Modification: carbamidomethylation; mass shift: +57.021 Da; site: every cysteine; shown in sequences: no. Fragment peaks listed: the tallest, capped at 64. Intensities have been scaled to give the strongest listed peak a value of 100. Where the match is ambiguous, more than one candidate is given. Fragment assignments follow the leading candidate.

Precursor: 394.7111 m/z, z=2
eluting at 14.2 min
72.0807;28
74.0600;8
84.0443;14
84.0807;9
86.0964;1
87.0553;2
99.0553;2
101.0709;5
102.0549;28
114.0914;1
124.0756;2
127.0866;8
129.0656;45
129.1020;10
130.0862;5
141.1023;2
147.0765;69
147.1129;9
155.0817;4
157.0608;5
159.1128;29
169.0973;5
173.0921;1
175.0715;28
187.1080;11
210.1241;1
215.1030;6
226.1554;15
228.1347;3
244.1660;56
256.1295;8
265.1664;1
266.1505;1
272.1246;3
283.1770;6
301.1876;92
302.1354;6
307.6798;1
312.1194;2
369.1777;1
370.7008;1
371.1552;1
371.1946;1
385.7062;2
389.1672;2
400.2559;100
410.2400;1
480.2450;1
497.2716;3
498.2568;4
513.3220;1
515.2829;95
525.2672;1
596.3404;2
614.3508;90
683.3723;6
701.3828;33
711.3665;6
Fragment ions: y1 +K 147.1129, y2 +P 244.1660, y3 +G 301.1876, y4 +V 400.2559, y5 +D 515.2829, y6 +V 614.3508, y6^2 307.6798, y7 +S 701.3828, b2 +SS 175.0715, b4 +VD 389.1672, y1-18 129.1020, y1-17 130.0862, y2-18 226.1554, y3-18 283.1770, y5-18 497.2716, y5-17 498.2568, y6-18 596.3404, y7-18 683.3723, b2-18 157.0608, b3-18 256.1295, b4-18 371.1552, a2 147.0765, precursor-18^2 385.7062, internal-GP-28 127.0866, internal-GP 155.0817, internal-SV-28 159.1128, internal-SV-18 169.0973, internal-SV 187.1080, internal-VD 215.1030, internal-DVG 272.1246, internal-SVD 302.1354, internal-DVGP 369.1777, internal-VDVG 371.1946, Imm-V 72.0807, Imm-K-17 84.0807
Top candidate: SSVDVGPK
Est. probability: 0.99
Modified residues: none; Protein: Outer envelope pore protein 37, chloroplastic (OEP37, Q4LDF9); Organism: Pisum sativum; Neutral mass: 787.408 Da; Order not shown by the fragments: none

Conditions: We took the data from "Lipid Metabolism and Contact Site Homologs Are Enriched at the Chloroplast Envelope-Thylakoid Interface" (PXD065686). Source organism: Lathyrus oleraceus. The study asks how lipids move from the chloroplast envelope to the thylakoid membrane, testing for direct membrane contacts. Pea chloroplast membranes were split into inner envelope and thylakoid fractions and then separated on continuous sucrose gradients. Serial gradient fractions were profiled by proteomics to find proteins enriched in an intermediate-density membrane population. Experimental condition: material: chloroplast membrane fraction; extract: sucrose gradient membrane fraction, in-gel tryptic digest. Enzyme: trypsin. Instrument = Orbitrap Eclipse.